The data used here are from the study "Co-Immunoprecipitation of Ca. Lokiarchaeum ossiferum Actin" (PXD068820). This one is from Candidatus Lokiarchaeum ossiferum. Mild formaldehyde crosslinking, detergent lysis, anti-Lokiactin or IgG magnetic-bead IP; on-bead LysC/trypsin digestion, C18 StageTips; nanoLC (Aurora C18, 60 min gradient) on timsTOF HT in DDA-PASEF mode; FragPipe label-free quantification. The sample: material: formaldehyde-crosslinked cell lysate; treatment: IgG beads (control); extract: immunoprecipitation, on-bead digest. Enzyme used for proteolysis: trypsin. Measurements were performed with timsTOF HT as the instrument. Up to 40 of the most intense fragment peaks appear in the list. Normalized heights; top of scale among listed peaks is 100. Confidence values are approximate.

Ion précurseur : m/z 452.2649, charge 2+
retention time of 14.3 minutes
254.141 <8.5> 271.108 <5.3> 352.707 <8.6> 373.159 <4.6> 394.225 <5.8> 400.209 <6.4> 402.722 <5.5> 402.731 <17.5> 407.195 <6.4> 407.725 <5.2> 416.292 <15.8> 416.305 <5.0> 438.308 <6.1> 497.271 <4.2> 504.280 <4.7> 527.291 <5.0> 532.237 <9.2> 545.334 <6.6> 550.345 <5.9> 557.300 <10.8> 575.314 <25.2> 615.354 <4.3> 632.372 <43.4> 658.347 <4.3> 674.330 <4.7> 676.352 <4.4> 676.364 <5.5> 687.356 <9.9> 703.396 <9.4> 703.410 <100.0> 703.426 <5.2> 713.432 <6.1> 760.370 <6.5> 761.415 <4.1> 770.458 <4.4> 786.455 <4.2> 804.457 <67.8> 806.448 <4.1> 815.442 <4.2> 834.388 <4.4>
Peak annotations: y3 +IRK (416.29), y4 +E (545.33), y5 +S (632.37), y6 +A (703.41), y7 +T (804.46), y7++ (402.73), y7-H2O (786.46)
Best match: VTASEIRK [0.99]
Mods: none
Calculated monoisotopic mass: 902.5185 Da
Error: -3.6 ppm
Share of listed intensity explained: 54%
Bonds covered: 5 of 7
Protein's organism: Candidatus Lokiarchaeum